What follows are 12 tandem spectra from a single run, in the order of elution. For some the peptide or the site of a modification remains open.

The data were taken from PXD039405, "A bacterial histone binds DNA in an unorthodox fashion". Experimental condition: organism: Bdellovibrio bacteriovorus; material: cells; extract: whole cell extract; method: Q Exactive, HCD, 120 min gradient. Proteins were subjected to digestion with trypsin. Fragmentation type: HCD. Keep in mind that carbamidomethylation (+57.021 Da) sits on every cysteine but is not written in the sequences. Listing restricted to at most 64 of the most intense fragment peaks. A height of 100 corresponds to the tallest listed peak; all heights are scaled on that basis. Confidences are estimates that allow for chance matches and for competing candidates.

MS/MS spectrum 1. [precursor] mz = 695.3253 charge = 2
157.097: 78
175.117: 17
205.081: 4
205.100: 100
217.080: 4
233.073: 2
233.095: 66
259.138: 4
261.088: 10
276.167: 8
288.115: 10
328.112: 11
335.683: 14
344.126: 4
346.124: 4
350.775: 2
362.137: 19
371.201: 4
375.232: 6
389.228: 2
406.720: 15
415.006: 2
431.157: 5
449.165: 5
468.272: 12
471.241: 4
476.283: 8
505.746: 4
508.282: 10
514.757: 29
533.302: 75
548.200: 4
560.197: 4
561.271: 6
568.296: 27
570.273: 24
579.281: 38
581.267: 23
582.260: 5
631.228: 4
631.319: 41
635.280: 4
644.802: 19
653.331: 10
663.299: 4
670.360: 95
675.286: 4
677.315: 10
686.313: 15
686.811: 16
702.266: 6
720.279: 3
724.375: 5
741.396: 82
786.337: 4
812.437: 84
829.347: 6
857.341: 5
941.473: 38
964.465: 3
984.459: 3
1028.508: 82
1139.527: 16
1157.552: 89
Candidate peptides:
1. TMESEAAHGTVTR, near certain
Elemental formula: C55H92N18O22S; Bond coverage: 12 of 12; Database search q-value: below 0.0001; Measured neutral mass: 1388.636 Da
Marked peaks:
175.117: y1+ +R
276.167: y2+ +T
375.232: y3+ +V
476.283: y4+ +T
533.302: y5+ +G
670.360: y6+ +H
335.683: y6++
741.396: y7+ +A
371.201: y7++
812.437: y8+ +A
406.720: y8++
941.473: y9+ +E
471.241: y9++
1028.508: y10+ +S
514.757: y10++
1157.552: y11+ +E
579.281: y11++
644.802: y12++ +M
233.095: b2+ +TM
362.137: b3+ +E
449.165: b4+ +S
720.279: b7+ +EAA
857.341: b8+ +H
259.138: y2-NH3+
653.331: y6-NH3+
724.375: y7-NH3+
505.746: y10-H2O++
1139.527: y11-H2O+
570.273: y11-H2O++
344.126: b3-H2O+
431.157: b4-H2O+
560.197: b5-H2O+
631.228: b6-H2O+
702.266: b7-H2O+
205.100: a2+
829.347: a8+
686.313: p-H2O++
686.811: p-NH3++
217.080: ES internal
261.088: ME internal
288.115: SEA internal
328.112: ESE-H2O internal
346.124: ESE internal

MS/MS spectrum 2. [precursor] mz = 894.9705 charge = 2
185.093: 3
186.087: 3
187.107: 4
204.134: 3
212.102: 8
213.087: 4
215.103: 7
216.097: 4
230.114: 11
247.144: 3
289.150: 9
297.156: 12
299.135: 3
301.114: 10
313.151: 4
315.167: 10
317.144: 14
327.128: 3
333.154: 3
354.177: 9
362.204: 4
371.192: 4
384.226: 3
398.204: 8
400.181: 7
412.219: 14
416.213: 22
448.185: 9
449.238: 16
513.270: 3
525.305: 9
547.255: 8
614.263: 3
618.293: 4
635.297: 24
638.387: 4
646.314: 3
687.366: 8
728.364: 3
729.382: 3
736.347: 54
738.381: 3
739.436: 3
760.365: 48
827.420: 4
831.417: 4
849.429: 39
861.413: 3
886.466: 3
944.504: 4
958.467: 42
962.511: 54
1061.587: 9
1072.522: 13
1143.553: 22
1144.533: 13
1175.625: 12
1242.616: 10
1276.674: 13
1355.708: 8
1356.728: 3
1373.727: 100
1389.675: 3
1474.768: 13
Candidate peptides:
1. VSQTPTNVLITGESGTGK, near certain
Elemental formula: C75H129N21O29; Bond coverage: 13 of 17; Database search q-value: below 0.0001; Measured neutral mass: 1787.926 Da
Marked peaks:
204.134: y2+ +GK
362.204: y4+ +GT
449.238: y5+ +S
635.297: y7+ +GE
736.347: y8+ +T
849.429: y9+ +I
962.511: y10+ +L
1061.587: y11+ +V
1175.625: y12+ +N
1276.674: y13+ +T
1373.727: y14+ +P
687.366: y14++
1474.768: y15+ +T
187.107: b2+ +VS
315.167: b3+ +Q
416.213: b4+ +T
513.270: b5+ +P
728.364: b7+ +TN
827.420: b8+ +V
831.417: y9-H2O+
944.504: y10-H2O+
1355.708: y14-H2O+
729.382: y15-NH3++
297.156: b3-H2O+
398.204: b4-H2O+
886.466: p-NH3++
212.102: QT-H2O internal
216.097: SQ internal
230.114: QT internal
299.135: SQT-H2O internal
313.151: PTN internal
317.144: SQT internal
412.219: PTNV internal
525.305: PTNVL internal
638.387: PTNVLI internal
Probably co-isolated: VDGQFVANPTPQQMEK (2+), giving b2+ 215.103, b4+ 400.181, y6+ 760.365, y7+ 861.413, y8+ 958.467, y10+ 1143.553, y11+ 1242.616, y12+ 1389.675

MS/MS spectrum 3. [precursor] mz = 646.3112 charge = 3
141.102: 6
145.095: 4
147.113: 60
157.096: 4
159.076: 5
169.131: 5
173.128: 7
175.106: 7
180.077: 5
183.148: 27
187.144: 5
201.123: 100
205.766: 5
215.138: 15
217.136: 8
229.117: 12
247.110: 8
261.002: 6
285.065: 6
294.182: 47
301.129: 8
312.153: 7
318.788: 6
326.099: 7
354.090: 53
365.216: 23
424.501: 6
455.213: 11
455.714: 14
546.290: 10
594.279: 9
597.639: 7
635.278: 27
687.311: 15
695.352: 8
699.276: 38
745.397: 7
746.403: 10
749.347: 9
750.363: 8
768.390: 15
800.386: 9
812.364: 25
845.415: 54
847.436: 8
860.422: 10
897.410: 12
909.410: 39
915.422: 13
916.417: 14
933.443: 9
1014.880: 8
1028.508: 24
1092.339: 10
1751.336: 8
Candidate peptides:
1. DLTLTHSM[Oxidation]IPLGSCTM[Oxidation]K, toss-up
2. DITLTHSM[Oxidation]IPLGSCTM[Oxidation]K, toss-up
Measured neutral mass: 1935.912 Da
Marked peaks for the leading candidate:
147.113: y1+ +K
699.276: y6+
812.364: y7+ +L
909.410: y8+ +P
455.213: y8++
229.117: b2+ +DL
768.390: b7+
915.422: b8+ +M[Oxidation]
1028.508: b9+ +I
635.278: y6-CH4SO+
845.415: y8-CH4SO+
312.153: b3-H2O+
750.363: b7-H2O+
897.410: b8-H2O+
201.123: a2+
187.144: LT-CO internal
215.138: LT internal
916.417: b8+ isotope

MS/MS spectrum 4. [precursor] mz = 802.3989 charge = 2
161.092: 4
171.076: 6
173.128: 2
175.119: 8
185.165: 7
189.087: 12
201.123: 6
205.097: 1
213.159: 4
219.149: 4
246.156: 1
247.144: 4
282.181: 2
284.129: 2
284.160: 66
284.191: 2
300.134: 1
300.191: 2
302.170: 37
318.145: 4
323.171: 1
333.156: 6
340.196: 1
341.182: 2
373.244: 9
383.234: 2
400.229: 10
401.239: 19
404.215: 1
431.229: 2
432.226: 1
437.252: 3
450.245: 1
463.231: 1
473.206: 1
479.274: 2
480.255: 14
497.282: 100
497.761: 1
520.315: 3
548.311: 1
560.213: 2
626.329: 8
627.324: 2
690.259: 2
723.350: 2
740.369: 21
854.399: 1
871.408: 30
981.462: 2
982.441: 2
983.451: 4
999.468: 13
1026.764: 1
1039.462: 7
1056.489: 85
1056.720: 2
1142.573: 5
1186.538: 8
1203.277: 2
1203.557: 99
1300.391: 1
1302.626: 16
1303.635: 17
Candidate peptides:
1. TSLVFGQMNEPPGAR, near certain
Elemental formula: C69H110N20O22S; Bond coverage: 12 of 14; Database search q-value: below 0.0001; Protein: ATP synthase subunit beta (atpD, Q6MGM7); Measured neutral mass: 1602.783 Da
Marked peaks:
175.119: y1+ +R
246.156: y2+ +A
400.229: y4+ +PG
497.282: y5+ +P
626.329: y6+ +E
740.369: y7+ +N
871.408: y8+ +M
999.468: y9+ +Q
1056.489: y10+ +G
1203.557: y11+ +F
1302.626: y12+ +V
189.087: b2+ +TS
302.170: b3+ +L
401.239: b4+ +V
548.311: b5+ +F
480.255: y5-NH3+
981.462: y9-H2O+
982.441: y9-NH3+
1039.462: y10-NH3+
171.076: b2-H2O+
284.160: b3-H2O+
161.092: a2+
373.244: a4+
520.315: a5+
173.128: SL-CO internal
185.165: LV-CO internal
201.123: SL internal
205.097: FG internal
213.159: LV internal
219.149: VF-CO internal
247.144: VF internal
282.181: SLV-H2O internal
300.191: SLV internal
323.171: PPGA internal
333.156: FGQ internal
432.226: VFGQ internal
1303.635: y12+ isotope

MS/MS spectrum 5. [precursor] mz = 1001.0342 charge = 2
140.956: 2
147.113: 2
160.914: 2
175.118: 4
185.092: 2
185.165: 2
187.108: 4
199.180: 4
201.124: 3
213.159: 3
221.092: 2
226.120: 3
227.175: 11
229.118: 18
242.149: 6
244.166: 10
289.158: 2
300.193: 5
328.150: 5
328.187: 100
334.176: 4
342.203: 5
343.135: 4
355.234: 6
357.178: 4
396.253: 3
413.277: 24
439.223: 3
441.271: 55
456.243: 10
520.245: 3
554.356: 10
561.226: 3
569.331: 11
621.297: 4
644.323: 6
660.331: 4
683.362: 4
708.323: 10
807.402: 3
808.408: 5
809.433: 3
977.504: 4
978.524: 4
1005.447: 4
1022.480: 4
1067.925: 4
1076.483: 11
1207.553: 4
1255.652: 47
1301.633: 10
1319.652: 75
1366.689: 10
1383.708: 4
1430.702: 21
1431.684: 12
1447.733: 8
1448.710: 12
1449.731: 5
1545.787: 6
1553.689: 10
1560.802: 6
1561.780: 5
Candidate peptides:
1. IDVIIQPSLNSLSTM[Oxidation]EPK, near certain
Elemental formula: C87H149N21O30S; Bond coverage: 11 of 17; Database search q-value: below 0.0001; Protein: Hemagglutinin (B9G79_17280, A0A1Z3NCJ6); Measured neutral mass: 2000.054 Da
Marked peaks:
147.113: y1+ +K
244.166: y2+ +P
520.245: y4+ +M[Oxidation]E
621.297: y5+ +T
708.323: y6+ +S
1022.480: y9+ +NSL
1319.652: y12+ +PSL
660.331: y12++
1560.802: y14+ +IQ
229.118: b2+ +ID
328.187: b3+ +V
441.271: b4+ +I
554.356: b5+ +I
456.243: y4-CH4SO+
644.323: y6-CH4SO+
1255.652: y12-CH4SO+
1301.633: y12-H2O+
1383.708: y13-CH4SO+
201.124: a2+
300.193: a3+
413.277: a4+
185.092: PS internal
185.165: VI-CO internal
199.180: II-CO internal
213.159: VI internal
226.120: QP internal
227.175: II internal
242.149: IQ internal
355.234: IIQ internal

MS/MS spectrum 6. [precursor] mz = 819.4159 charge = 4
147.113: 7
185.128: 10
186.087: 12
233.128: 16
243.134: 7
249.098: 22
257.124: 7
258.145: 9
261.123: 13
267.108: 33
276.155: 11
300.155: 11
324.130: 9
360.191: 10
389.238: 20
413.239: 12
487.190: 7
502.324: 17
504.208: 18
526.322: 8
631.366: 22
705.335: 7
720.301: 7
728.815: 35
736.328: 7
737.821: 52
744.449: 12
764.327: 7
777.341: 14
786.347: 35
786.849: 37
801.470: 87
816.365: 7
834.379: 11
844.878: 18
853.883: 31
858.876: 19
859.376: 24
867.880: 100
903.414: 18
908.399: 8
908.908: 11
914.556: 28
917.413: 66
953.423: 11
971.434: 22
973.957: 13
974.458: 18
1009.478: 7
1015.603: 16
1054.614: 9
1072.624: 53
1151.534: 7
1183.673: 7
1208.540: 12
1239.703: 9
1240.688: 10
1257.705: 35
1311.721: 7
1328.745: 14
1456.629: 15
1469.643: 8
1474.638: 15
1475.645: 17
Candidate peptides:
1. EHGYTFVHPYQDPYVIAGQGTIGIEILEK, near certain
Elemental formula: C152H224N36O45; Bond coverage: 21 of 28; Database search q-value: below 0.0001; Protein: Threonine ammonia-lyase (ilvA, Q6MP14); Measured neutral mass: 3273.634 Da
Marked peaks:
147.113: y1+ +K
276.155: y2+ +E
389.238: y3+ +L
502.324: y4+ +I
631.366: y5+ +E
744.449: y6+ +I
801.470: y7+ +G
914.556: y8+ +I
1015.603: y9+ +T
1072.624: y10+ +G
1257.705: y12+ +GQ
1328.745: y13+ +A
267.108: b2+ +EH
324.130: b3+ +G
487.190: b4+ +Y
834.379: b7+ +TFV
971.434: b8+ +H
1474.638: b12+
737.821: b12++
786.347: b13++ +P
867.880: b14++ +Y
917.413: b15++ +V
973.957: b16++ +I
1009.478: b17++ +A
258.145: y2-H2O+
1054.614: y10-H2O+
1239.703: y12-H2O+
1311.721: y13-NH3+
249.098: b2-H2O+
816.365: b7-H2O+
953.423: b8-H2O+
1456.629: b12-H2O+
728.815: b12-H2O++
777.341: b13-H2O++
858.876: b14-H2O++
908.908: b15-NH3++
185.128: IA internal
186.087: GQ internal
233.128: PY-CO internal
243.134: IE internal
257.124: AGQ internal
261.123: PY internal
300.155: GIE internal
360.191: PYV internal
413.239: IGIE internal
504.208: PYQD internal
764.327: PYQDPY internal
786.849: b13++ isotope
859.376: b14-H2O++ isotope
974.458: b16++ isotope
1475.645: b12+ isotope

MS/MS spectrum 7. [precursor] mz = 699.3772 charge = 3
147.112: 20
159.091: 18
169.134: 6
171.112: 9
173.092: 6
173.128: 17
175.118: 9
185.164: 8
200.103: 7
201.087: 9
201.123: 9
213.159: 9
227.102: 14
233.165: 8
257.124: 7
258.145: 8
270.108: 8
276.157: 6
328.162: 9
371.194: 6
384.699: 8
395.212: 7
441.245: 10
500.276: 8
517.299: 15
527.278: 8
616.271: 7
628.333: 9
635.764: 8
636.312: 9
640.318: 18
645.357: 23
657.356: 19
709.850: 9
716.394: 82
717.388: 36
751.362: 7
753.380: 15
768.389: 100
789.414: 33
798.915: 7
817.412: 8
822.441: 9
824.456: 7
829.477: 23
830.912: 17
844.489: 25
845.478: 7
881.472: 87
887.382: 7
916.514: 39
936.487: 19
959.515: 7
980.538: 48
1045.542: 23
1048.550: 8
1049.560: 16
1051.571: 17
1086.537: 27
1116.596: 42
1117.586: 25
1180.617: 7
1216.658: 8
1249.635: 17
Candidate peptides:
1. KPDLDAQLVAESIAQQLEK, near certain
Elemental formula: C91H154N24O32; Bond coverage: 12 of 18; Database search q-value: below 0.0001; Protein: Small ribosomal subunit protein uS3 (rpsC, Q6MJ20); Measured neutral mass: 2095.110 Da
Marked peaks:
147.112: y1+ +K
276.157: y2+ +E
517.299: y4+ +QL
645.357: y5+ +Q
716.394: y6+ +A
829.477: y7+ +I
916.514: y8+ +S
1045.542: y9+ +E
1116.596: y10+ +A
640.318: b6+
768.389: b7+ +Q
384.699: b7++
881.472: b8+ +L
441.245: b8++
980.538: b9+ +V
1051.571: b10+ +A
1180.617: b11+ +E
258.145: y2-H2O+
500.276: y4-NH3+
628.333: y5-NH3+
751.362: b7-NH3+
1249.635: b12-H2O+
717.388: b14-H2O++
171.112: VA internal
173.092: AE-CO internal
173.128: SI-CO internal
185.164: LV-CO internal
200.103: AQ internal
201.087: AE internal
201.123: SI internal
213.159: LV internal
257.124: QQ internal
328.162: AQQ internal
371.194: QLE internal

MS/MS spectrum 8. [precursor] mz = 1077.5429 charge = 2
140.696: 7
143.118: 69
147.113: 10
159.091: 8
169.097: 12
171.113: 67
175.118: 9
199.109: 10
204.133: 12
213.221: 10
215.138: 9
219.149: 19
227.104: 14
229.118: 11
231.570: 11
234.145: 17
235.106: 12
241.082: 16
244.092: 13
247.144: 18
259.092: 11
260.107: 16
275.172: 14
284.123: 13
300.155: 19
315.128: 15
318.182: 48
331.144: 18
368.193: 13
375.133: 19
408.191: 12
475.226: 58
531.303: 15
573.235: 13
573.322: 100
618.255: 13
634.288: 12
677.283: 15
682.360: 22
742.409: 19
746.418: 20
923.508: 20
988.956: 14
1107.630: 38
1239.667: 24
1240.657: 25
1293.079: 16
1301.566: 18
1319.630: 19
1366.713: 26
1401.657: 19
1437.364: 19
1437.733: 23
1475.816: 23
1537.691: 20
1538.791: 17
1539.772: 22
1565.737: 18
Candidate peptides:
1. VAMQDATAQMALLQFM[Oxidation]LAGK, near certain
Elemental formula: C93H156N24O28S3; Bond coverage: 10 of 19; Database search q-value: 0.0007; Measured neutral mass: 2153.071 Da
Marked peaks:
147.113: y1+ +K
204.133: y2+ +G
275.172: y3+ +A
682.360: y6+ +FM[Oxidation]L
923.508: y8+ +LQ
1107.630: y10+ +AL
1366.713: y12+ +QM
1437.733: y13+ +A
1538.791: y14+ +T
171.113: b2+ +VA
746.418: y7-CH4SO+
143.118: a2+
315.128: QDA internal
331.144: AMQ internal
375.133: MQD internal

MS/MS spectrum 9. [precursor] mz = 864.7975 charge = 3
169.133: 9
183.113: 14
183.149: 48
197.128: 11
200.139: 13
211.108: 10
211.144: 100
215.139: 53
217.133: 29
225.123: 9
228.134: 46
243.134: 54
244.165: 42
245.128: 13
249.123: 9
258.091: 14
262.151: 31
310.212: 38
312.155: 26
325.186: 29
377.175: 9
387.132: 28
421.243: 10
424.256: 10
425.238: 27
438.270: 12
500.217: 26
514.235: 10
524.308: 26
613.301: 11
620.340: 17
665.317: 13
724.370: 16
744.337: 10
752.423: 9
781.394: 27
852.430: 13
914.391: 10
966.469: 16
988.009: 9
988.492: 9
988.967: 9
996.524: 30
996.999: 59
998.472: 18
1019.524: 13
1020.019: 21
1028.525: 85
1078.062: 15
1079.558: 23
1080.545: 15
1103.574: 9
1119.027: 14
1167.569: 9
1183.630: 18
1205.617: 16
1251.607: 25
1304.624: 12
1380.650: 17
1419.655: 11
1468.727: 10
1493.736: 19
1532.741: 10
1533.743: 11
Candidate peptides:
1. INPLVPVDLVIDHSVM[Oxidation]VDAFGTPK, very likely
Elemental formula: C118H190N28O35S; Bond coverage: 11 of 23; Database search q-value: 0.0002; Protein: Aconitate hydratase (B9G79_03475, A0A1Z3N5E4); Measured neutral mass: 2591.371 Da
Marked peaks:
244.165: y2+ +PK
620.340: y6+
1080.545: y10+
1167.569: y11+ +S
1304.624: y12+ +H
1419.655: y13+ +D
1532.741: y14+ +I
1028.525: y19++
1078.062: y20++ +V
228.134: b2+ +IN
325.186: b3+ +P
438.270: b4+ +L
1103.574: y11-CH4SO+
996.524: y19-CH4SO++
1019.524: y19-H2O++
1020.019: y19-NH3++
211.108: b2-NH3+
421.243: b4-NH3+
200.139: a2+
310.212: PLV internal
312.155: PVD internal
424.256: NPLV internal
425.238: PVDL internal
524.308: PVDLV internal
1533.743: y14+ isotope
Probably co-isolated: ELLPFPCEIIEGDLNAGPLHDSR (3+), giving b2+ 243.134, y2+ 262.151, y3+ 377.175, y4+ 514.235, y6+ 724.370, y7+ 781.394, y8+ 852.430, y9+ 966.469, y10+ 1079.558, y12+ 1251.607, y13+ 1380.650, y14+ 1493.736

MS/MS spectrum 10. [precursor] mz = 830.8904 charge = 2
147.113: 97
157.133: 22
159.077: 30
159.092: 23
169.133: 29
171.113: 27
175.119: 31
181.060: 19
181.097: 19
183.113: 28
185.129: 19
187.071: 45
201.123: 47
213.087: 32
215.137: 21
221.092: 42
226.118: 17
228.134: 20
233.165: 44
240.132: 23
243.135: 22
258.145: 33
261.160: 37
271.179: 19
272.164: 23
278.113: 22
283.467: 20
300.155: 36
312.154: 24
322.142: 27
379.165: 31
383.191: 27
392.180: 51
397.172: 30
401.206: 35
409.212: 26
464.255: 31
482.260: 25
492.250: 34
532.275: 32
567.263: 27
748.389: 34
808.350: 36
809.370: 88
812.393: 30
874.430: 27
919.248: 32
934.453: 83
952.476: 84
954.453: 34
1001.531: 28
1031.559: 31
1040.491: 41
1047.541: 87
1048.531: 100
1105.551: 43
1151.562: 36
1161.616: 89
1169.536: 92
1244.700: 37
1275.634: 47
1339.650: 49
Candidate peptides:
1. TGYGLEDLFEM[Oxidation]IEK, near certain
Elemental formula: C74H113N15O26S; Bond coverage: 7 of 13; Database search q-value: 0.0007; Protein: GTPase Der (der, A0A1Z3N8K0); Measured neutral mass: 1659.766 Da
Marked peaks:
147.113: y1+ +K
812.393: y6+
1040.491: y8+ +DL
1169.536: y9+ +E
1339.650: y11+ +GL
159.077: b2+ +TG
322.142: b3+ +Y
379.165: b4+ +G
492.250: b5+ +L
258.145: y2-H2O+
748.389: y6-CH4SO+
1105.551: y9-CH4SO+
464.255: a5+

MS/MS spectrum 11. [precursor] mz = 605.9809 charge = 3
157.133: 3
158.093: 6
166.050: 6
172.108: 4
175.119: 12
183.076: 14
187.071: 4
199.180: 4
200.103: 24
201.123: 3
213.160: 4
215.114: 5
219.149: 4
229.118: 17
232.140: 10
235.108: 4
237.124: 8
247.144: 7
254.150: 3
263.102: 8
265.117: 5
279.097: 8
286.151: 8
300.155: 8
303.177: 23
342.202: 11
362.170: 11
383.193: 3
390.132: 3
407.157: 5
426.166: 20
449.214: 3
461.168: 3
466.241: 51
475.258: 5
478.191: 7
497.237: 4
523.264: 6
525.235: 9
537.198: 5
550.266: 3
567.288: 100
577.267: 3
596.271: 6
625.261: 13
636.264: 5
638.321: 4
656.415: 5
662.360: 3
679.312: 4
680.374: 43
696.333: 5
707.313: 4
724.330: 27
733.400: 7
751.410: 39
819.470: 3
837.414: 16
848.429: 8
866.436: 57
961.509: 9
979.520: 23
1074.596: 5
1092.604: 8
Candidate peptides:
1. AQYDFVILDALTYAGR, near certain
Elemental formula: C84H126N20O25; Bond coverage: 13 of 15; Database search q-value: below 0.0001; Protein: dTDP-glucose 4,6-dehydratase (B9G79_09740, A0A1Z3N8N3); Measured neutral mass: 1814.921 Da
Marked peaks:
175.119: y1+ +R
232.140: y2+ +G
303.177: y3+ +A
466.241: y4+ +Y
567.288: y5+ +T
680.374: y6+ +L
751.410: y7+ +A
866.436: y8+ +D
979.520: y9+ +L
1092.604: y10+ +I
200.103: b2+ +AQ
478.191: b4+ +YD
625.261: b5+ +F
724.330: b6+ +V
837.414: b7+ +I
158.093: y1-NH3+
215.114: y2-NH3+
286.151: y3-NH3+
449.214: y4-NH3+
550.266: y5-NH3+
662.360: y6-H2O+
733.400: y7-H2O+
848.429: y8-H2O+
961.509: y9-H2O+
1074.596: y10-H2O+
183.076: b2-NH3+
461.168: b4-NH3+
172.108: a2+
696.333: a6+
187.071: DA internal
201.123: LD-CO internal
213.160: VI internal
219.149: FV-CO internal
229.118: LD internal
235.108: YA internal
237.124: TY-CO internal
247.144: FV internal
263.102: DF internal
265.117: TY internal
279.097: YD internal
300.155: LDA internal
342.202: ILD internal
362.170: DFV internal
407.157: QYD internal
426.166: YDF internal
475.258: DFVI internal
525.235: YDFV internal

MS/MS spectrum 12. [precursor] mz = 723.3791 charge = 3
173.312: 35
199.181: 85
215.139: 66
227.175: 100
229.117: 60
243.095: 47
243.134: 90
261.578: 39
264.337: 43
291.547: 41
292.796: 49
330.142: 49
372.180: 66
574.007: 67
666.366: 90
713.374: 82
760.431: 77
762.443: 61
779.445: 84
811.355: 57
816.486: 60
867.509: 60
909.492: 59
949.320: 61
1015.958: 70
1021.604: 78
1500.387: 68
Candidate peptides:
1. LEEIDLLTDPSYLFVCLK, very likely
Elemental formula: C100H158N20O31S; Bond coverage: 5 of 17; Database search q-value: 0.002; Measured neutral mass: 2167.115 Da
Marked peaks:
666.366: y5+
779.445: y6+ +L
243.134: b2+ +LE
372.180: b3+ +E
713.374: b6+ +IDL
909.492: b8-H2O+
215.139: a2+